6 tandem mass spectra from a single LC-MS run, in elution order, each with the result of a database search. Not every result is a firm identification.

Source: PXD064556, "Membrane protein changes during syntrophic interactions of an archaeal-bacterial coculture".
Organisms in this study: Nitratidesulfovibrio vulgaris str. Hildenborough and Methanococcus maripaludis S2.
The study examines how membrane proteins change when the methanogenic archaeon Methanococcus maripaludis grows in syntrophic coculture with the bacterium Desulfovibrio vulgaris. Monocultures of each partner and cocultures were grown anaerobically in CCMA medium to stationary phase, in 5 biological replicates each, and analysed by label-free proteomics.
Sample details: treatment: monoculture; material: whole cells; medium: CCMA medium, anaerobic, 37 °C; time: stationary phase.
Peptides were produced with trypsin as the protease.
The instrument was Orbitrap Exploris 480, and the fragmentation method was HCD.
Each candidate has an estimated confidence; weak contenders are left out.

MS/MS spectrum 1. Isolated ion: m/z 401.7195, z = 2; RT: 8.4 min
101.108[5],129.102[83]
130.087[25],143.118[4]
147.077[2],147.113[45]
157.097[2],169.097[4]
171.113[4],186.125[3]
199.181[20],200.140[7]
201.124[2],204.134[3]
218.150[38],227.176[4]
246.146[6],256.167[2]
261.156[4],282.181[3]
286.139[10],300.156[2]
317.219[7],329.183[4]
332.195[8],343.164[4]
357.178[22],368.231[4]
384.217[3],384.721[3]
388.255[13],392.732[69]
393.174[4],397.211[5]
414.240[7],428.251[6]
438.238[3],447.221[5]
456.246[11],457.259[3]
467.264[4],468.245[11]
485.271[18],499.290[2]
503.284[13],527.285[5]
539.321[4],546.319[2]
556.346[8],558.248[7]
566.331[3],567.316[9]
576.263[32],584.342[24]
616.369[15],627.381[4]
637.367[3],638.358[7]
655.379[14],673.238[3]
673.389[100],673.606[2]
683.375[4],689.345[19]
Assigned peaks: 147.11 [y1+ +K], 204.13 [y2+ +G], 261.16 [y3+ +G], 332.20 [y4+ +A], 447.22 [y5+ +D], 576.26 [y6+ +E], 689.35 [y7+ +I], 227.18 [b2+ +II], 129.10 [y1-H2O+], 130.09 [y1-NH3+], 186.13 [y2-H2O+], 558.25 [y6-H2O+], 199.18 [a2+], 101.11 [immonium K]
Peptide: IIEDAGGK
Confidence in the match: 98%
Competing matches: none close
PTMs: none; Cleavages seen: 7 of 7; Source protein: Phosphomevalonate dehydratase large subunit (MMP1663, Q6LWP6)

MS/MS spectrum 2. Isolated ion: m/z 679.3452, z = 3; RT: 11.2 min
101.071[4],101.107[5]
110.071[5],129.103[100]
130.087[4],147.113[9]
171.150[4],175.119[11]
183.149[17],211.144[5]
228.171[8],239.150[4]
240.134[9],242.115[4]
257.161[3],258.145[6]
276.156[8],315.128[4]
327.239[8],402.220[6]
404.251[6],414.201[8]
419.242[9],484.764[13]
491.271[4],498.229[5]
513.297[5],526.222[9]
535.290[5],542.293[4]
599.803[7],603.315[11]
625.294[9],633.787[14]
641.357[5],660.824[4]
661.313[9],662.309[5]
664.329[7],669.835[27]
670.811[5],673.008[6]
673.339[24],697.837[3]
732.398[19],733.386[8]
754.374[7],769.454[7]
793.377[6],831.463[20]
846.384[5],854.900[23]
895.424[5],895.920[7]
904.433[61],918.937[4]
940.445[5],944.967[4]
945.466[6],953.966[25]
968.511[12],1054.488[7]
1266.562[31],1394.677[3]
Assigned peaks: -
Peptide: no confident match
Some peaks fit a peptide that may have been co-isolated: KVVGEQKPDNFEEMKEK, charge 3, m/z 679.01; its peaks: 147.11 [y1+], 228.17 [b2+], 276.16 [y2+], 327.24 [b3+], 404.25 [y3+], 535.29 [y4+], 641.36 [b6+], 664.33 [y5+], 769.45 [b7+], 793.38 [y6+], 940.45 [y7+], 1054.49 [y8+], 1266.56 [y10+]

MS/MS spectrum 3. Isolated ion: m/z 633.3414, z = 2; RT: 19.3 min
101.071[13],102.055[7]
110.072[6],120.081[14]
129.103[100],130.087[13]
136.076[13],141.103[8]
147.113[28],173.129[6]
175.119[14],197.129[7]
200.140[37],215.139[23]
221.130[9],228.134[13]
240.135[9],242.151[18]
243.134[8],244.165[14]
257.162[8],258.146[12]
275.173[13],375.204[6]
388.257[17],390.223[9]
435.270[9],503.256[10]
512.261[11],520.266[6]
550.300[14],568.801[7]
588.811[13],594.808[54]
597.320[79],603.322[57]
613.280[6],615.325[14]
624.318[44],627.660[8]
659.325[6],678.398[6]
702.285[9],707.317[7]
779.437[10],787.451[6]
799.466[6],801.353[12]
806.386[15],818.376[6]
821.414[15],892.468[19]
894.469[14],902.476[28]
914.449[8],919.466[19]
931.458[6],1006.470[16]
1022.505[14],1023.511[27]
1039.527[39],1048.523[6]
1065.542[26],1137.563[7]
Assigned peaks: -
Peptide: no reliable match

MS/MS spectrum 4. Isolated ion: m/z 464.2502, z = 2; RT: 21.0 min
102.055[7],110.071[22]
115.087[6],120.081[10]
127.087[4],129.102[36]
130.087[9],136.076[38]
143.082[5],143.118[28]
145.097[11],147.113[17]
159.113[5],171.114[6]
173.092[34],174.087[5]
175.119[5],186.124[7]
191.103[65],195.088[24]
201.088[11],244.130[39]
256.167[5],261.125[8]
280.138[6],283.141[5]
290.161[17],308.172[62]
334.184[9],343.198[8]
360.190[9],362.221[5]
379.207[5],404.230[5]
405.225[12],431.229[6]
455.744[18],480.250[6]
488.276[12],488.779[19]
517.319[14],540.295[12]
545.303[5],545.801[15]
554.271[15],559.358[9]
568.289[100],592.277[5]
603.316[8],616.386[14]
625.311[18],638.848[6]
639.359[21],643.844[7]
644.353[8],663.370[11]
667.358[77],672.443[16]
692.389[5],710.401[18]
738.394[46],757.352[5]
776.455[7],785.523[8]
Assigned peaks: -
Peptide: no confident match

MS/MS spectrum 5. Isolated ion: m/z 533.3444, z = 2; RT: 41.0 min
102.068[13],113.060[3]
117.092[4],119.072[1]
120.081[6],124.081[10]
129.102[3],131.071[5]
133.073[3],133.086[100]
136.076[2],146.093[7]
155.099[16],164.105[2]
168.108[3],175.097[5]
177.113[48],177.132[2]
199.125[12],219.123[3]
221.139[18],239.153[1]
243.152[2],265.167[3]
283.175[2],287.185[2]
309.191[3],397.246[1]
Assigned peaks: -
Peptide: unassigned

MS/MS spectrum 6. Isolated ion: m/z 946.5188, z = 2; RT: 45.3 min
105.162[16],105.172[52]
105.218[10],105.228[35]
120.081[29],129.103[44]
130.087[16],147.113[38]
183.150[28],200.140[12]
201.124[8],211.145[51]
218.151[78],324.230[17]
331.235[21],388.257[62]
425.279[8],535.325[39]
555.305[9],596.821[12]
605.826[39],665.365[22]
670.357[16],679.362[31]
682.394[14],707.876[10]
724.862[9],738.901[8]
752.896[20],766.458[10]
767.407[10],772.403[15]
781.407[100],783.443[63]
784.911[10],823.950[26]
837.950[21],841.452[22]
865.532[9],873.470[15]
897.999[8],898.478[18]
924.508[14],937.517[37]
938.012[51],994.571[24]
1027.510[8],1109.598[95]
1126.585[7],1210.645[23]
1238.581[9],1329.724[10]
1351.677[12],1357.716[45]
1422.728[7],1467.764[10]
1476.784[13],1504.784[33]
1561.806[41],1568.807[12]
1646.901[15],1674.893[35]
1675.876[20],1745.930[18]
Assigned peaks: 147.11 [y1+ +K], 218.15 [y2+ +A], 766.46 [y7+], 994.57 [y9+ +LD], 1109.60 [y10+ +D], 555.31 [y10++], 783.44 [b7+], 898.48 [b8+ +D], 1126.59 [b10+ +LD], 1674.89 [b15+], 837.95 [b15++], 1745.93 [b16+ +A], 873.47 [b16++], 129.10 [y1-H2O+], 130.09 [y1-NH3+], 200.14 [y2-H2O+], 201.12 [y2-NH3+], 1646.90 [a15+], 937.52 [parent-H2O++], 938.01 [parent-NH3++]
Peptide: DAQK[Acetyl]KLGDLDVALHQAK
Confidence in the match: 20%
Competing matches: DAQK[Acetyl]KGLDLDVALHQAK 20%; another sequence or form 60%
These differ by one swap of neighbours.